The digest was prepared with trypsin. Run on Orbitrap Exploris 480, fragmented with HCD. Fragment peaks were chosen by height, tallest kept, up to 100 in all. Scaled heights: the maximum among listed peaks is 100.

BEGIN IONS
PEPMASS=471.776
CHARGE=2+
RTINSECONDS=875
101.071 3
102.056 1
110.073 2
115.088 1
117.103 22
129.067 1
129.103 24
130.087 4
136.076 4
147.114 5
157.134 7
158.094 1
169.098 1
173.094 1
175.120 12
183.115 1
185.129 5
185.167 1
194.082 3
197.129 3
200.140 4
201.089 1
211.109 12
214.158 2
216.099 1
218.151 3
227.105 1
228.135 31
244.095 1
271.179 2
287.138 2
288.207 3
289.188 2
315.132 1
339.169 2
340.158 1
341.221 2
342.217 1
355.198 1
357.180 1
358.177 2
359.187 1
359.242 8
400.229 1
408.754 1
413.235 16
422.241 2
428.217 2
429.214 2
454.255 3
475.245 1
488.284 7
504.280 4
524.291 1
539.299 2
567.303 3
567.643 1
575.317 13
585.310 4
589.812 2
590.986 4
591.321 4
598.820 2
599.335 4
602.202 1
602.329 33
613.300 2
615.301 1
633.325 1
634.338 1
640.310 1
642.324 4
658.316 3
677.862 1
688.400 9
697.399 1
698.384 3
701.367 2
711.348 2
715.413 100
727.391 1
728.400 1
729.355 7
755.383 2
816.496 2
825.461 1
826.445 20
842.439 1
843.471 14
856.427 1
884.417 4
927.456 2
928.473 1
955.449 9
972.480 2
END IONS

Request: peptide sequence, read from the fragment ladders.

For precursor m/z 471.776 and charge 2+: neutral mass 941.537 Da.

For the y series, read from the C-terminus and start from water plus a proton (19.018):
y1 175.120: +156.102 = R
y2 288.207: +113.087 = L/I
y3 359.242: +71.035 = A
y4 488.284: +129.042 = E
y5 602.329: +114.045 = N
y6 715.413: +113.084 = L/I
y7 843.471: +128.058 = Q
Last y ion to whole peptide (MH+): 99.07 = V

Take a proton (1.007) as the start and read the b series from the N-terminus:
b2 228.135: +227.128 = a mass that would fit A + R, or L/I + N, or Q + V
b3 341.221: +113.086 = L/I

Assigned peptide VQLNEAIR, theoretical mass 941.529 Da. Telling L from I takes more than these masses.

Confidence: secure
Peaks accounted for:
- immonium Q, 101.071
- immonium E, 102.056
- y1-NH3, 158.094
- internal EA-CO, 173.094
- y1, 175.120
- a2, 200.140
- internal EA, 201.089
- b2-NH3, 211.109
- internal NE-CO, 216.099
- b2, 228.135
- internal NE, 244.095
- y2-NH3, 271.179
- y2, 288.207
- internal NEA, 315.132
- internal LNE-H2O, 339.169
- b3, 341.221
- y3-NH3, 342.217
- internal LNE, 357.180
- y3, 359.242
- y7-H2O++, 413.235
- y7++, 422.241
- internal LNEA, 428.217
- y4, 488.284
- y5, 602.329
- y6-H2O, 697.399
- y6-NH3, 698.384
- y6, 715.413
- y7-H2O, 825.461
- y7-NH3, 826.445
- y7, 843.471
Likely interfering peptide: LAEVRGESPEKIASQAAK/4 at m/z 471.76, with y1 147.114, b2 185.129, y2 218.151, y3 289.188, y5 504.280, y6 575.317, y7 688.400, y8 816.496, b8 842.439